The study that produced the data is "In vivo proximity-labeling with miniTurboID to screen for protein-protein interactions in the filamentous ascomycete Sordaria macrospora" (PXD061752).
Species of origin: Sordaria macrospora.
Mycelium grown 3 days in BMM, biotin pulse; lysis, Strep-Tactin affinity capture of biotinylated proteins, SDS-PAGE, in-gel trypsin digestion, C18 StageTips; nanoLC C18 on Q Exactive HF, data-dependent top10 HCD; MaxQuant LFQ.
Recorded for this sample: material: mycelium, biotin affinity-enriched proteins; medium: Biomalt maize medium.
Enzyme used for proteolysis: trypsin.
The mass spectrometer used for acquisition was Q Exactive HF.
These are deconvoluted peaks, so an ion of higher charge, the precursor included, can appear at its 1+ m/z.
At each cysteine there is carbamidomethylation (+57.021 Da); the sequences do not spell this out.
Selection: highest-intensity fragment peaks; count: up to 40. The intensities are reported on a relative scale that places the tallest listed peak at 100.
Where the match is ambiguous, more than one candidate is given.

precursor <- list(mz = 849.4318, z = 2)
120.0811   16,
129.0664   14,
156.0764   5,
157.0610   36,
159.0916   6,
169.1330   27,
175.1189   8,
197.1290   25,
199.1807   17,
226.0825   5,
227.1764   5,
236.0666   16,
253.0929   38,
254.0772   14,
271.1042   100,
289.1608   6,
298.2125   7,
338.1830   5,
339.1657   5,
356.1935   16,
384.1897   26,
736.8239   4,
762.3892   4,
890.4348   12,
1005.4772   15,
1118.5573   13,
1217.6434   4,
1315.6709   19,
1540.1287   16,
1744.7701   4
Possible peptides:
- (fo)-QNLPVIDQSSLWNR - 0.85
- something unlisted - 0.15
Modifications: formylation on the N-terminus
Formula: C74H116N22O24
Explained intensity: 72%
Backbone bonds with an ion: 9 of 13
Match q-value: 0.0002
Taxon: Sordaria macrospora
Precursor neutral mass: 1696.849 Da
Fragment matches: [(175.12, "y1"), (289.16, "y2"), (762.39, "y6"), (1005.48, "y8"), (1118.56, "y9"), (1217.64, "y10"), (157.06, "b1"), (271.10, "b2"), (384.19, "b3"), (253.09, "b2-18"), (254.08, "b2-17"), (129.07, "a1"), (356.19, "a3"), (169.13, "PV-28 internal"), (197.13, "PV internal"), (159.09, "W immonium")]